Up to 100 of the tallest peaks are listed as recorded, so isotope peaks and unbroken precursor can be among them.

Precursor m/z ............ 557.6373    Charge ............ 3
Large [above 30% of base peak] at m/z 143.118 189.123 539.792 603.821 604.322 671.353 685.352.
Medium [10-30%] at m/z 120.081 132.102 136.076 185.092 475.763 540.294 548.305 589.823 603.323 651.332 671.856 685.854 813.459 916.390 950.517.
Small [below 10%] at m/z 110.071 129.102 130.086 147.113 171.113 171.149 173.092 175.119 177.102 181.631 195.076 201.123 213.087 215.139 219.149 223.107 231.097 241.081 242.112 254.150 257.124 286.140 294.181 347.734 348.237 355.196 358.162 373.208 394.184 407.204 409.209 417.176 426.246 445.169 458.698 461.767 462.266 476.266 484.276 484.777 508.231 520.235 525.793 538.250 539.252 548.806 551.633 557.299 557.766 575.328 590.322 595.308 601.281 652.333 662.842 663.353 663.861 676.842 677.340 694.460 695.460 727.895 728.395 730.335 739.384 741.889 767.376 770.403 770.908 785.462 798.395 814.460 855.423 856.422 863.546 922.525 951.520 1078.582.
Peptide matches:
- SYRPVPLHQQYIGI: 99%
Molecular formula: C78H119N21O20
Precursor error: -2.4 ppm
Explained intensity: 56%
Backbone bonds with an ion: 9 of 13
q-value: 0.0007
Ions assigned:
y1+: 132.102
y2+: 189.123
b3+: 407.204
b5+: 603.323
b7+: 813.459
b8+: 950.517
b8++: 475.763
b9+: 1078.582
b9++: 539.792
b10++: 603.821
b11++: 685.352
b12++: 741.889
b13++: 770.403
y2-H2O+: 171.113
b10-NH3++: 595.308
b11-NH3++: 676.842
a2+: 223.107
a5+: 575.328
a7+: 785.462
a8+: 922.525
parent-H2O+++: 551.633
int QQ: 257.124
int PVP: 294.181
int HQQ: 394.184
int PLHQQ: 604.322
H immonium: 110.071
Y immonium: 136.076
b8++ isotope: 476.266
b9++ isotope: 540.294
b11-NH3++ isotope: 677.340
b11++ isotope: 685.854
b13++ isotope: 770.908
b7+ isotope: 814.460
b8+ isotope: 951.520

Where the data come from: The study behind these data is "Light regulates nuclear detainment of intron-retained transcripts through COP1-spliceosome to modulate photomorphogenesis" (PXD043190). The sample material stems from Arabidopsis thaliana. Experimental condition: genotype: DCS3 overexpression (HA tag); treatment: immunoprecipitation bait DCS3 (HA tag). The digest was prepared with trypsin. Instrument used: Orbitrap Fusion. Fragmentation used: HCD.